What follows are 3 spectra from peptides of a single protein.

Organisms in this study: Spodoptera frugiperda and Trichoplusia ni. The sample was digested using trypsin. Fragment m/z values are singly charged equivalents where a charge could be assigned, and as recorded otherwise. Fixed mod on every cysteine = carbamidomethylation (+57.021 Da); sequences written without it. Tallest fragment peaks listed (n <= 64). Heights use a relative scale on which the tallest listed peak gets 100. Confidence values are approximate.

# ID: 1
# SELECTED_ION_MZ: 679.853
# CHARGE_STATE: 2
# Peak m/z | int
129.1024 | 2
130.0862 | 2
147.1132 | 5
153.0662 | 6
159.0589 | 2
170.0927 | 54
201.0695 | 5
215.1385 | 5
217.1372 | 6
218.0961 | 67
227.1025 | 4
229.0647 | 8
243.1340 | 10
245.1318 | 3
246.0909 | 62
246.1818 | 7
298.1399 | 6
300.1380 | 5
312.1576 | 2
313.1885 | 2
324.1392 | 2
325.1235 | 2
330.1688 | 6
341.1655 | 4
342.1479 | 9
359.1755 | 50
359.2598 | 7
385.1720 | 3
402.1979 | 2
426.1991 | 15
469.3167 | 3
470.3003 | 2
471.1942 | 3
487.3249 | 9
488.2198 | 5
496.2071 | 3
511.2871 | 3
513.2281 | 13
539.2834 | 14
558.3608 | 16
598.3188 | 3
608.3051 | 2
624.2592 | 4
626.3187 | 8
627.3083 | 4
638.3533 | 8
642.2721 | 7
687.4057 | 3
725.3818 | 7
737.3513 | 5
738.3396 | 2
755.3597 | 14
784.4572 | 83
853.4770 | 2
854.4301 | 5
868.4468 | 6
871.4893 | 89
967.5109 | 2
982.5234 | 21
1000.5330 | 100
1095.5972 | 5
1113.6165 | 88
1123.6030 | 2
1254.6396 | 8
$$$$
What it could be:
1) NMLESPEAQIVK | 99%
Fragment annotation: 147.11 [y1] | 246.18 [y2] | 487.32 [y4] | 558.36 [y5] | 687.41 [y6] | 784.46 [y7] | 871.49 [y8] | 1000.53 [y9] | 1113.62 [y10] | 246.09 [b2] | 359.18 [b3] | 488.22 [b4] | 129.10 [y1-H2O] | 130.09 [y1-NH3] | 469.32 [y4-H2O] | 470.30 [y4-NH3] | 853.48 [y8-H2O] | 982.52 [y9-H2O] | 1095.60 [y10-H2O] | 229.06 [b2-NH3] | 341.17 [b3-H2O] | 342.15 [b3-NH3] | 471.19 [b4-NH3] | 218.10 [a2] | 215.14 [int. LE-CO] | 217.14 [int. ML-CO] | 227.10 [int. PE] | 243.13 [int. LE] | 245.13 [int. ML] | 298.14 [int. PEA] | 312.16 [int. LES-H2O] | 313.19 [int. AQI] | 330.17 [int. LES] | 385.17 [int. SPEA] | 426.20 [int. PEAQ] | 539.28 [int. PEAQI] | 638.35 [int. PEAQIV]

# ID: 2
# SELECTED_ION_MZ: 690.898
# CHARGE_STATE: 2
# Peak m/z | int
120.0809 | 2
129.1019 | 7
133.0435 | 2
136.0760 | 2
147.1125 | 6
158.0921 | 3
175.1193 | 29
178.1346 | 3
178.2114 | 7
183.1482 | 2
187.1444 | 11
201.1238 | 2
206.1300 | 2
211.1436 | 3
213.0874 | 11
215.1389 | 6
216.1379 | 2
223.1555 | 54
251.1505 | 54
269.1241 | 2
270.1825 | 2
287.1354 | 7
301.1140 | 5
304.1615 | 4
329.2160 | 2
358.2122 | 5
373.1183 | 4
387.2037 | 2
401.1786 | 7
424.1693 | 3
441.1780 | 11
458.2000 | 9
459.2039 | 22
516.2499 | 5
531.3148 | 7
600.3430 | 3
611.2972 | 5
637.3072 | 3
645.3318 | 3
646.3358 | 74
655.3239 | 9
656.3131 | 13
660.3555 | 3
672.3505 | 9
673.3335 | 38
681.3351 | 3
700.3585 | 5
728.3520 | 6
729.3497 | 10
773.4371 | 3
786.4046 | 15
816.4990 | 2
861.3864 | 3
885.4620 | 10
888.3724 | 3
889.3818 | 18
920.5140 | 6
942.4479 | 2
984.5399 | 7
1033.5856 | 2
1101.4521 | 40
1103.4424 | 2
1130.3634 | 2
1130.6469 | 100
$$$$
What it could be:
1) HLPLFLEGEVVK | 99%
Fragment annotation: 147.11 [y1] | 531.31 [y5] | 660.36 [y6] | 773.44 [y7] | 920.51 [y8] | 1033.59 [y9] | 1130.65 [y10] | 251.15 [b2] | 129.10 [y1-H2O] | 223.16 [a2] | 358.21 [int. PLF] | 600.34 [int. PLFLE] | 120.08 [imm. F]

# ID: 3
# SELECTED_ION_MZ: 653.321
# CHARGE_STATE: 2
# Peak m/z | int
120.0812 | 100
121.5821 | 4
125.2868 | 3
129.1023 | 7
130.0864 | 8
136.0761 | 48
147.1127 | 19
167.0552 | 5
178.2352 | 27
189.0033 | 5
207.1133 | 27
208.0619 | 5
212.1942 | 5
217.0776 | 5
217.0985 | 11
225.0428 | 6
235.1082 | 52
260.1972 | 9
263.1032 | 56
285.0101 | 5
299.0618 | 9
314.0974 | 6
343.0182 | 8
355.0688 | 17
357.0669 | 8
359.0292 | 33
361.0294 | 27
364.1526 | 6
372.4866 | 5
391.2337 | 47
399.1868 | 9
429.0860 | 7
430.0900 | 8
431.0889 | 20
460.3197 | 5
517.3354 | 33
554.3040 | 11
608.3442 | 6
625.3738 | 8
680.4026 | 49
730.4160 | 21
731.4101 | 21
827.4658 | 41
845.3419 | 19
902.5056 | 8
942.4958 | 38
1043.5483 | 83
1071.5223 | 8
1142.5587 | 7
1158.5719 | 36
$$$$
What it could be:
1) FDTDFYGSLLK | 99%
Fragment annotation: 147.11 [y1] | 260.20 [y2] | 460.32 [y4] | 517.34 [y5] | 680.40 [y6] | 827.47 [y7] | 942.50 [y8] | 1043.55 [y9] | 1158.57 [y10] | 263.10 [b2] | 364.15 [b3] | 129.10 [y1-H2O] | 130.09 [y1-NH3] | 235.11 [a2] | 120.08 [imm. F] | 136.08 [imm. Y]

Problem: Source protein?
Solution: Riboflavin kinase (LOC113499353, A0A7E5W5V1, Trichoplusia ni).

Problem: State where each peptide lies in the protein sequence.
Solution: HLPLFLEGEVVK (24-35), FDTDFYGSLLK (107-117), NMLESPEAQIVK (149-160).

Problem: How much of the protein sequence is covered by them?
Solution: Of 171 residues, they cover 35 (20%).